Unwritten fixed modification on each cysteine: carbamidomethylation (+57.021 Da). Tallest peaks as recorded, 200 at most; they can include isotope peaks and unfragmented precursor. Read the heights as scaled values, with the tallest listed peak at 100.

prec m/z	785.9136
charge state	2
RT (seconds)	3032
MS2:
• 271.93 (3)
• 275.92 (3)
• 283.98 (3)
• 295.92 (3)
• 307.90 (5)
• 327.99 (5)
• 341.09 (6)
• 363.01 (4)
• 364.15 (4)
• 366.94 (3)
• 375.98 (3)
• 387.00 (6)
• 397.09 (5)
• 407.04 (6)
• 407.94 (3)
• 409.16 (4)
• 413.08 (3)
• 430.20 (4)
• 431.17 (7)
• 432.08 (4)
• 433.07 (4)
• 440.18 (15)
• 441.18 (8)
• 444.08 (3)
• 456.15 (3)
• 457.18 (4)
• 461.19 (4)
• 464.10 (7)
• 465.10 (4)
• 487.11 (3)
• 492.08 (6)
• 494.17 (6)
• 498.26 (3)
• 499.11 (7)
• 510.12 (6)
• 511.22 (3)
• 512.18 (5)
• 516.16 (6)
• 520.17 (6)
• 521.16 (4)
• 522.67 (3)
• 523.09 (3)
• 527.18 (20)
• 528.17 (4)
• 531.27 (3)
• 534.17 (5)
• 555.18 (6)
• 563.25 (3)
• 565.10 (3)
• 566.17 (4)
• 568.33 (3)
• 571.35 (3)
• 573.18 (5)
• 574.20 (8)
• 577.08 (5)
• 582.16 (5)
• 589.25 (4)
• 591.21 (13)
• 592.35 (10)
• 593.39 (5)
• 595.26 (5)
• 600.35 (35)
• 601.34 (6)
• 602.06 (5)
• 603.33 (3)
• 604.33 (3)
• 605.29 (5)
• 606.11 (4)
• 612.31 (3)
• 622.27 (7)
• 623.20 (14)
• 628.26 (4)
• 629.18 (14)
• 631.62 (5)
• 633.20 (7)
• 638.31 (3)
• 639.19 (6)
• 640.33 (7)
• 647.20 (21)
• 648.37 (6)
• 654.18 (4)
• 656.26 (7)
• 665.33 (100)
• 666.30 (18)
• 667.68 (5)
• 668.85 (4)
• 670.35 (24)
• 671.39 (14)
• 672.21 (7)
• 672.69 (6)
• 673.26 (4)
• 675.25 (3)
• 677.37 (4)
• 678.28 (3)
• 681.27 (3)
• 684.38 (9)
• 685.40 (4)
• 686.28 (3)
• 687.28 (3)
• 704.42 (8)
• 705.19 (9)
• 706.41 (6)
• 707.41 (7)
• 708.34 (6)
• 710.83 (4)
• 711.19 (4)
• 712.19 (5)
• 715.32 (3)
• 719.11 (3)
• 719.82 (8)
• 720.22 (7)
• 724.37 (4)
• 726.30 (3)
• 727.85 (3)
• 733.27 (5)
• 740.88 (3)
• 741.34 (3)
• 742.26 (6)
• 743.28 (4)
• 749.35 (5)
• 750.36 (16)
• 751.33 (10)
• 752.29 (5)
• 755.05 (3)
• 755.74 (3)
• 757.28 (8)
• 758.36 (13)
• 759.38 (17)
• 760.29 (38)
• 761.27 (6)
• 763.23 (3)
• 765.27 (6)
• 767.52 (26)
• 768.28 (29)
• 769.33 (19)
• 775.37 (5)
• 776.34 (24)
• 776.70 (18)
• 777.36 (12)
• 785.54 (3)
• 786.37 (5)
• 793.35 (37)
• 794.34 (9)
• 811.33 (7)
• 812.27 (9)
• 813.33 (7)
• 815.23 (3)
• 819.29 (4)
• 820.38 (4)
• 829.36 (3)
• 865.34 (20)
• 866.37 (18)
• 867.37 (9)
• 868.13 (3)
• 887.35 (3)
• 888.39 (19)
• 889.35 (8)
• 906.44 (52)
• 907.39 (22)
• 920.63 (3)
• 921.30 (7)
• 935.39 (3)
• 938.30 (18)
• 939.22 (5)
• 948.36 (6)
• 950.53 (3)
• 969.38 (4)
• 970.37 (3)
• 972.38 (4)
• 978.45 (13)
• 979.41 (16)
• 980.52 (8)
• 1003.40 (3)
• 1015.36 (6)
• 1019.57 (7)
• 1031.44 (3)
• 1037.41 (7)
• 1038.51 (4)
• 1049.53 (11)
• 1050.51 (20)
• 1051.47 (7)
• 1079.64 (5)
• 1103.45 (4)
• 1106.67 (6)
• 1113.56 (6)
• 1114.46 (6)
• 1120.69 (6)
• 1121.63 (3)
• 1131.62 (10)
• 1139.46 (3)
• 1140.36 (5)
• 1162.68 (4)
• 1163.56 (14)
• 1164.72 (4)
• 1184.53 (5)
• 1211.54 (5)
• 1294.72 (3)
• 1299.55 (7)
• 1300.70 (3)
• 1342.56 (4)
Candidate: SYAETLIQPQPAPR
Est. probability: 99%
Mods: none
Chemical formula: C70H111N19O22
Monoisotopic mass: 1569.8151 Da
Mass error: -1.6 ppm
Intensity explained: 28%
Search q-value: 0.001
Marked peaks:
- 665.33: y6
- 906.44: y8
- 760.29: b7-H2O
- 793.35: y7
- 776.34: y7-NH3
- 907.39: y8 iso1
- 647.20: b6-H2O
- 888.39: b8-H2O
- 776.70: parent-H2O^2
- 666.30: y6 iso1
- 750.36: a7
- 440.18: y4
- 1131.62: b10
- 794.34: y7 iso1
- 1299.55: b12
- 1019.57: y9
- 1113.56: b10-H2O
- 761.27: b7-H2O iso1
- 534.17: b5-H2O
- 1211.54: b11-NH3
- 568.33: y5
- 1300.70: b12 iso1
- 1003.40: b9

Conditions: Material from Rhizobium cf. leguminosarum was analysed. Proteins were cut into peptides with trypsin. Peptides were fragmented with CID and the spectra were recorded on LTQ Orbitrap Elite. Fragment masses are of low resolution, good to about 0.5 m/z.